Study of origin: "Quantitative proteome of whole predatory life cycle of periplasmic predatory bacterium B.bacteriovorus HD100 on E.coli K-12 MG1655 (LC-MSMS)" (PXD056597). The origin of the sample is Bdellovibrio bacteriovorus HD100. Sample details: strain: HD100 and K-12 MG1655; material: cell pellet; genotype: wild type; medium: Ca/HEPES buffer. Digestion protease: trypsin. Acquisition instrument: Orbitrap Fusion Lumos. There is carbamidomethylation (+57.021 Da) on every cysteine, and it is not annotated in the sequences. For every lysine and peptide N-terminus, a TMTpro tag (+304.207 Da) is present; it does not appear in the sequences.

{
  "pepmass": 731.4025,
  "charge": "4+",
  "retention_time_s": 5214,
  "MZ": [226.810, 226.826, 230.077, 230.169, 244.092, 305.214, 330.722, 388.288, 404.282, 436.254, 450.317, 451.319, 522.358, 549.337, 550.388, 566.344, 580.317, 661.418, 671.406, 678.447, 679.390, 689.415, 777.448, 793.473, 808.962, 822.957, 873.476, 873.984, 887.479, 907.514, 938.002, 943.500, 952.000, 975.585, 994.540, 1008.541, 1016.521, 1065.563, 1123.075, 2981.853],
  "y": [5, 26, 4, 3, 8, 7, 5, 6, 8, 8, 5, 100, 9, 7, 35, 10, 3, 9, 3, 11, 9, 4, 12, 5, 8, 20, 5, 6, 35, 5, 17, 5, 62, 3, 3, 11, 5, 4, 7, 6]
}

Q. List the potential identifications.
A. MLIDVVRPETWEELNDQVK
ID confidence: 99%

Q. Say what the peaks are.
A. 451.319 -> y_1, 550.388 -> y_2, 678.447 -> y_3, 793.473 -> y_4, 907.514 -> y_5, 436.254 -> b_1, 549.337 -> b_2, 777.448 -> b_4, 975.585 -> b_6, 566.344 -> b_7²⁺, 679.390 -> b_9²⁺, 822.957 -> b_11²⁺, 887.479 -> b_12²⁺, 952.000 -> b_13²⁺, 1008.541 -> b_14²⁺, 1065.563 -> b_15²⁺, 1123.075 -> b_16²⁺, 661.418 -> y_3-NH3, 230.077 -> internal-ND, 244.092 -> internal-DQ, 305.214 -> cleaved tag

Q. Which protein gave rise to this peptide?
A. Uncharacterized protein (Bd3066, Q6MIT2), residues 1 to 19.

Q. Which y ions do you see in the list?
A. y1, y2, y3, y4 and y5.

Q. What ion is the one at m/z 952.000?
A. m/z 952.000 corresponds to b_13²⁺, i.e. the first 13 residues (MLIDVVRPETWEE), charge 2+.

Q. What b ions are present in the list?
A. b1, b2, b4, b6, b7, b9, b11, b12, b13, b14, b15 and b16.